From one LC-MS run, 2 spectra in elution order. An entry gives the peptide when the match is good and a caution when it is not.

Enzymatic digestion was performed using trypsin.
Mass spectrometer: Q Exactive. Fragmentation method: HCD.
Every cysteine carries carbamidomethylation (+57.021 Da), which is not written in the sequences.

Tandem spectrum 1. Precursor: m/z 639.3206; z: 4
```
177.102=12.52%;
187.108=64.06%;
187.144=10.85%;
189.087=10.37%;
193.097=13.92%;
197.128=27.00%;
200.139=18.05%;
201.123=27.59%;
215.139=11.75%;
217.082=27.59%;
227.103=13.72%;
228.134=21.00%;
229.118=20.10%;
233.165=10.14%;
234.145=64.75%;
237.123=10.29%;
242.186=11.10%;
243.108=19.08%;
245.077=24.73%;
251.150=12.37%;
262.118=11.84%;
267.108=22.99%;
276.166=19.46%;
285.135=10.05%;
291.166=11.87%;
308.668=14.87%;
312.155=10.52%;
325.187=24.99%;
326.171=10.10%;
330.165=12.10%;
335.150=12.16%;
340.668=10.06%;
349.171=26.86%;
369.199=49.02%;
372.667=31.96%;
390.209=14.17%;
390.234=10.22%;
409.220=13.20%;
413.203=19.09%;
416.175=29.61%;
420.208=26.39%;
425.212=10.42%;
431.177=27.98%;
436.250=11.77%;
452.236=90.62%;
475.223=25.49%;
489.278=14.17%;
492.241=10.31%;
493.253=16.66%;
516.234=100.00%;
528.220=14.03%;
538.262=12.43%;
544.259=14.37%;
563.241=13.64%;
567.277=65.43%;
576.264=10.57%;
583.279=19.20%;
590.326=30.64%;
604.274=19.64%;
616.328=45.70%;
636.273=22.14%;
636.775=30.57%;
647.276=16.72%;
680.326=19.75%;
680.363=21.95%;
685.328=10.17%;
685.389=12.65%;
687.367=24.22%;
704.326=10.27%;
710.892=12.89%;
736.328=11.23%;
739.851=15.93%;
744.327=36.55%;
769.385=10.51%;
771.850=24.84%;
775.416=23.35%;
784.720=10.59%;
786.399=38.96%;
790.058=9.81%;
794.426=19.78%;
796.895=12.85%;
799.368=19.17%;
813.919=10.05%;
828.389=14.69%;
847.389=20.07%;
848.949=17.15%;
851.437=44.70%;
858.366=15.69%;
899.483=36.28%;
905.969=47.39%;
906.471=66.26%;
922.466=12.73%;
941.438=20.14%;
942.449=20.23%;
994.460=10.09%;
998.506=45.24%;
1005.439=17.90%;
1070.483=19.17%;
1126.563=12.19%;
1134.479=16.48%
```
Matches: {"TVEQ[Deamidated]IKAIIDGLHEFNPMM[Oxidation]GHR at M+1": "50%", "TVEQIKAIIDGLHEFNPMM[Oxidation]GHR at M+2": "35%", "something else": "15%"}
Observed mass: 2553.253 Da (M+1 peak)
Marked peaks for the leading candidate:
  369.199 y3
  516.234 y4
  647.276 y5
  744.327 y6
  372.667 y6^2
  858.366 y7
  1005.439 y8
  1134.479 y9
  636.273 y10^2
  201.123 b2
  330.165 b3
  452.236 y4-CH4SO
  583.279 y5-CH4SO
  680.326 y6-CH4SO
  340.668 y6-CH4SO^2
  941.438 y8-CH4SO
  1070.483 y9-CH4SO
  604.274 y10-CH4SO^2
  312.155 b3-H2O
  636.775 y10^2 isotope
  942.449 y8-CH4SO isotope

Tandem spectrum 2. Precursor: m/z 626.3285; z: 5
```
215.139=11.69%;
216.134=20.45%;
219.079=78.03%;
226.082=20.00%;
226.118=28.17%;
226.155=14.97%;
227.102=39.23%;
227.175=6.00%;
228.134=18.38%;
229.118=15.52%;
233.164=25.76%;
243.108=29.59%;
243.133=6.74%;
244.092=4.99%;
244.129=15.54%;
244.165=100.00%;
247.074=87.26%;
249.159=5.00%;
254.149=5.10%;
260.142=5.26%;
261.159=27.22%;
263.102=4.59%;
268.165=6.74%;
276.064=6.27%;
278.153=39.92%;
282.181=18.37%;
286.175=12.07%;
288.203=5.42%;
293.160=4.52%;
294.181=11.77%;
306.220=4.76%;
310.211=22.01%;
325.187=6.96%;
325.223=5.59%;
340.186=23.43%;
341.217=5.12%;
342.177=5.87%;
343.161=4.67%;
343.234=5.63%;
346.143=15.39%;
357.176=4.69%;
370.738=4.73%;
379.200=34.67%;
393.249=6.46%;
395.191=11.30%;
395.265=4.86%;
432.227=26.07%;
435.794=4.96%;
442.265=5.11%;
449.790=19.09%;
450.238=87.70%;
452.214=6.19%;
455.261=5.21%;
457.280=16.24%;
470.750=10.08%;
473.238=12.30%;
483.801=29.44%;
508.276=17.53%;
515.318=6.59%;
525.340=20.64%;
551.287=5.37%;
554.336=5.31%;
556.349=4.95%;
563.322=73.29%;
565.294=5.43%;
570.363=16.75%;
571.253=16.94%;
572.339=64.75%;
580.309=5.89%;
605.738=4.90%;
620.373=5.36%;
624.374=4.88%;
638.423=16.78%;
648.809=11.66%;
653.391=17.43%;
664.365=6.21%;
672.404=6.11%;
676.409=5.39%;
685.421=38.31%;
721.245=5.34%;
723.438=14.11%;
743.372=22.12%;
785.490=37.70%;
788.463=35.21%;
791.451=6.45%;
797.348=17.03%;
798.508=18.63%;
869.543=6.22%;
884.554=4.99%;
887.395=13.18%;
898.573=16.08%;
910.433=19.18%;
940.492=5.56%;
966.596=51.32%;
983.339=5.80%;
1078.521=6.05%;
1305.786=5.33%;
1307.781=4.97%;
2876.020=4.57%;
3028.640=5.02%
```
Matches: {"LSKPVIFLVNQLDSDKCDFDN[Deamidated]LIATMK at M+2": "55%", "LSKPVIFLVNQLDSDKCDFDNLIATMK at M+3": "30%"}
Observed mass: 3126.606 Da (M+2 peak)
Marked peaks for the leading candidate:
  278.153 y2
  379.200 y3
  450.238 y4
  563.322 y5
  676.409 y6
  887.395 y15^2
  525.340 b5
  638.423 b6
  785.490 b7
  393.249 b7^2
  898.573 b8
  449.790 b8^2
  556.349 b10^2
  620.373 b11^2
  260.142 y2-H2O
  432.227 y4-H2O
  268.165 int. IAT-H2O
  286.175 int. IAT
  310.211 int. PVI
  325.223 int. KPV
  342.177 int. VNQ
  357.176 int. QLD
  455.261 int. LVNQ
  457.280 int. PVIF
  570.363 int. PVIFL